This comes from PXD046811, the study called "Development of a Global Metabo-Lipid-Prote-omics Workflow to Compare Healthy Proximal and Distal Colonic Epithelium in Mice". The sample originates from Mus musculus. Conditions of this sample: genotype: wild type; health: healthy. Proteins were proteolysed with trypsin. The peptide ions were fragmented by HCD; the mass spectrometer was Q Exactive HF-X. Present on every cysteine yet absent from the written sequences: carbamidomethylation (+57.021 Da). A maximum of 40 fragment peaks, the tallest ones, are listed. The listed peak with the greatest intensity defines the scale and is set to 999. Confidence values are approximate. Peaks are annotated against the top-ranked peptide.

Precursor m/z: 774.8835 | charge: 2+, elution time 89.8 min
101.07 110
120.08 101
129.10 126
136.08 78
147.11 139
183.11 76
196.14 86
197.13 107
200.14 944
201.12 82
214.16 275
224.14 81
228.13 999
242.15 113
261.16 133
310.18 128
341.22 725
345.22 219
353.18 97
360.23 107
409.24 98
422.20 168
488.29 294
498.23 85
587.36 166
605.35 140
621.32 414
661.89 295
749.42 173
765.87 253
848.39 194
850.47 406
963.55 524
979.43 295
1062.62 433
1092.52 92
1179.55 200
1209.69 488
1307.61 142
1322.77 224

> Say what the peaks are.
345.22 = y3 | 848.39 = y7 | 979.43 = y8 | 1092.52 = y9 | 1179.55 = y10 | 1307.61 = y11 | 242.15 = b2 | 224.14 = b2-H2O | 353.18 = b3-NH3 | 101.07 = a1 | 214.16 = a2 | 765.87 = precursor-H2O++

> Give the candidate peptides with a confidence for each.
* QIQSLMCEVDGLR, probability 0.99

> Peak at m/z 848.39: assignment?
At m/z 848.39: y7, corresponding to the last 7 residues (CEVDGLR), charge 1+.